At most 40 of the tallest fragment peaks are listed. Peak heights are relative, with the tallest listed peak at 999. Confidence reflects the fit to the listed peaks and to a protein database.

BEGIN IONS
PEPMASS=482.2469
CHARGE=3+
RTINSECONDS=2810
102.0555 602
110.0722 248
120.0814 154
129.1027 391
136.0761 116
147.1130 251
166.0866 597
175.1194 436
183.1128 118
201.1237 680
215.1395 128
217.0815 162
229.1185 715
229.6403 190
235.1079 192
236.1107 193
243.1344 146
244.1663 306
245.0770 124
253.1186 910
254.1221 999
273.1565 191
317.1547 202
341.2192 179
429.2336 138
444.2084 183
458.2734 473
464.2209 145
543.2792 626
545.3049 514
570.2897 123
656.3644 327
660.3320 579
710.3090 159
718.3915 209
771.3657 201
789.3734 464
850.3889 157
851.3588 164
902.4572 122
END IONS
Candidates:
1. KAEDVLEDSPK[Carboxymethyl]R, more likely than not
Precursor neutral mass: 1443.719 Da
Fragment annotation: 102.0555: immonium E; 175.1194: y1; 183.1128: b2-NH3; 229.6403: y3 2+; 273.1565: y4 2+; 444.2084: b4; 458.2734: y3; 543.2792: b5; 545.3049: y4; 656.3644: b6; 660.3320: y5; 771.3657: y6-H2O; 789.3734: y6; 902.4572: y7

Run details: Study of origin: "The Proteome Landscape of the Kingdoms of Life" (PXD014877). Conditions of this sample: organism: Gallus gallus; fraction: high-pH fraction 7. Proteolysis was carried out with trypsin. Fragment spectra were generated by HCD and measured on Q Exactive.